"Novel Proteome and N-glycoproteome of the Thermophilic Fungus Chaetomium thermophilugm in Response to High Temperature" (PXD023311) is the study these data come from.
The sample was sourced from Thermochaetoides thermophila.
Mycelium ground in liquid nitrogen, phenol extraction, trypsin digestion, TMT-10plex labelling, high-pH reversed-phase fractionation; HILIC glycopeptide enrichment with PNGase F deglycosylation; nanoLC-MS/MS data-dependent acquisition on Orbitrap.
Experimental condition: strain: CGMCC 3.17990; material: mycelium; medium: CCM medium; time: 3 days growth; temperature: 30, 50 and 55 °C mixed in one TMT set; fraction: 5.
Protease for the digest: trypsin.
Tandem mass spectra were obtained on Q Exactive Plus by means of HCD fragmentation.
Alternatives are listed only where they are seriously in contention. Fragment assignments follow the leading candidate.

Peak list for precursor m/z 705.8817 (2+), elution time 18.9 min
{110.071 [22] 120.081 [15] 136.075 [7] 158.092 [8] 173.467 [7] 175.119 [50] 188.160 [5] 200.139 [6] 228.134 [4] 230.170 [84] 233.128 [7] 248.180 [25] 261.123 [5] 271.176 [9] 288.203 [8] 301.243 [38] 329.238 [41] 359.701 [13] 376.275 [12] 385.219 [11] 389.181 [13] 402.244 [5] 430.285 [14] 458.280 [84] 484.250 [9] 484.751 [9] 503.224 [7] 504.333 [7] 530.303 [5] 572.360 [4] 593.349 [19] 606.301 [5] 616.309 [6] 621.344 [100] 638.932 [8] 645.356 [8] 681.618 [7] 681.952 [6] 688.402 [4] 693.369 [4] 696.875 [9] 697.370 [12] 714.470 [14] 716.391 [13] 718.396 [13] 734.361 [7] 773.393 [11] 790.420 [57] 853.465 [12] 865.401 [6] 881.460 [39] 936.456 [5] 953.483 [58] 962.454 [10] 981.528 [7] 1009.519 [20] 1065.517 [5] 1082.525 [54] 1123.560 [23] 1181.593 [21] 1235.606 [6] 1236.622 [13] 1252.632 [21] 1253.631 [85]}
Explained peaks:
175.119 y1
288.203 y2
402.244 y3
530.303 y4
693.369 y5
790.420 y6
953.483 y7
1082.525 y8
329.238 b1
458.280 b2
621.344 b3
718.396 b4
881.460 b5
1009.519 b6
1123.560 b7
158.092 y1-NH3
271.176 y2-NH3
385.219 y3-NH3
773.393 y6-NH3
936.456 y7-NH3
301.243 a1
430.285 a2
593.349 a3
853.465 a5
981.528 a6
696.875 precursor-H2O++
697.370 precursor-NH3++
200.139 internal NI-CO
228.134 internal NI
233.128 internal YP-CO
261.123 internal YP
389.181 internal PYQ
503.224 internal PYQN
616.309 internal PYQNI
136.075 imm Y
230.170 intact tag
Best hit: (tmt)-VEYPYQNIR, secure, 99%
Chemical formula: C62[13C]4H100N15[15N]O18
Theoretical neutral mass: 1409.7506 Da
Precursor mass error: -1.2 ppm
Share of listed intensity explained: 70%
Backbone bonds with an ion: 8 of 8
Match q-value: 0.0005
Order taken from the database: none